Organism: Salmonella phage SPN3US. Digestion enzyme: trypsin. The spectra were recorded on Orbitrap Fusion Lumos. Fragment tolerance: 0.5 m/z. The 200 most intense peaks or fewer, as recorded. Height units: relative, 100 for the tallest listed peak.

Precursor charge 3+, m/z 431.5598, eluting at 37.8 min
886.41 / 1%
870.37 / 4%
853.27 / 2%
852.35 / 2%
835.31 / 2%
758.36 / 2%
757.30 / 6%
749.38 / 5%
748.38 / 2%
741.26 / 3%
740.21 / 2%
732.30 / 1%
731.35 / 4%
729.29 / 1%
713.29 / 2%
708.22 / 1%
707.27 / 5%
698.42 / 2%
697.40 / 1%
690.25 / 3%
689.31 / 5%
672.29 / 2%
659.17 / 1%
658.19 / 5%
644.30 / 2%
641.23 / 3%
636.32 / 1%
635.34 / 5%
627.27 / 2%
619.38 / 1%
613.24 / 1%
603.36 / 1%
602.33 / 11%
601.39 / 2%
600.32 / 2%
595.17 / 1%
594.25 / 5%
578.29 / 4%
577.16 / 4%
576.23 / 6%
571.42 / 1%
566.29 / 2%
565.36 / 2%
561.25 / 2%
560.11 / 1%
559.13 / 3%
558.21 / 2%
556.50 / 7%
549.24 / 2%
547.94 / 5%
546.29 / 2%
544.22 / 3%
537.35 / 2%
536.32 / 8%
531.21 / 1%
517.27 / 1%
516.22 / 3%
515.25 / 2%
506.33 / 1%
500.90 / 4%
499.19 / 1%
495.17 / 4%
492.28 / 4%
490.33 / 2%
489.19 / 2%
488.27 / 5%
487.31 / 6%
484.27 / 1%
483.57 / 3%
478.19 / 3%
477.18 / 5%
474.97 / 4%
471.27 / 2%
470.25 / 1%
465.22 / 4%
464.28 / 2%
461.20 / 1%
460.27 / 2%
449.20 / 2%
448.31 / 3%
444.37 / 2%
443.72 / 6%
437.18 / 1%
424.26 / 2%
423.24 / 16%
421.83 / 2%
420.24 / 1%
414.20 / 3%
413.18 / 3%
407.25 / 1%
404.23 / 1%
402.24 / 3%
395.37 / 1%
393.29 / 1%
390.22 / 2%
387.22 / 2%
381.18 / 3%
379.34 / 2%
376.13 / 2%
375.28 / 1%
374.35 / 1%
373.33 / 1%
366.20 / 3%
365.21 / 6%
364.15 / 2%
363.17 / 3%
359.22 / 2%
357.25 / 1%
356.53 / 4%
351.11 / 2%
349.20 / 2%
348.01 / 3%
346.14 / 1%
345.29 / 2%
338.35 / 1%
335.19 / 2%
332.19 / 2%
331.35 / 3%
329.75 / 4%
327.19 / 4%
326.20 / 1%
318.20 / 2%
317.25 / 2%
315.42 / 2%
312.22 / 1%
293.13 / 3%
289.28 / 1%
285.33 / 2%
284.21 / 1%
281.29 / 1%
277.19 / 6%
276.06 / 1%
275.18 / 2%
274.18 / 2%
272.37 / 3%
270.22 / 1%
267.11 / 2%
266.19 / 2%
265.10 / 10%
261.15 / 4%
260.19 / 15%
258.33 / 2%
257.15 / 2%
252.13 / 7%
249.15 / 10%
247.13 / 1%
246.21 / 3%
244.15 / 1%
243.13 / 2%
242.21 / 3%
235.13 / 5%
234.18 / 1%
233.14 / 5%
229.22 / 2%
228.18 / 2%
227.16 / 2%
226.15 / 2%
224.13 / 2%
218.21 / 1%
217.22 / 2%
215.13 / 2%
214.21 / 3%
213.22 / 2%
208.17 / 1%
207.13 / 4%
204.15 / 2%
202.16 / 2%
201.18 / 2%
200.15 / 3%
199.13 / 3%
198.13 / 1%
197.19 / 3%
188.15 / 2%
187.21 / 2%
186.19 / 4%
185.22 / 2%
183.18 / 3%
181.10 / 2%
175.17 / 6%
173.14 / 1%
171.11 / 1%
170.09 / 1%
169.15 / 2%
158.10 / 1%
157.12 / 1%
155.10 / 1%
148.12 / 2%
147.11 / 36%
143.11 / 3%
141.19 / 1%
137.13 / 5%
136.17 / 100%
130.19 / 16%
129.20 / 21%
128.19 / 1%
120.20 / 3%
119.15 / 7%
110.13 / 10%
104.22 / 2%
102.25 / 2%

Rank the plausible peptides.
YENHNVIYLK
How sure: 0.99

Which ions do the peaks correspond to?
y1	147.11
y2	260.19
y3	423.24
y4	536.32
y5	635.34
y6	749.38
b2	293.13
b4	544.22
b5	658.19
b6	757.30
b7	870.37
y1-H2O	129.20
a2	265.10
imm(H)	110.13
imm(Y)	136.17
y3 M+1	424.26
y4 M+1	537.35
y5 M+1	636.32
b5 M+1	659.17
b6 M+1	758.36

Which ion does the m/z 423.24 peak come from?
At m/z 423.24: y3, corresponding to the last 3 residues (YLK), charge 1+.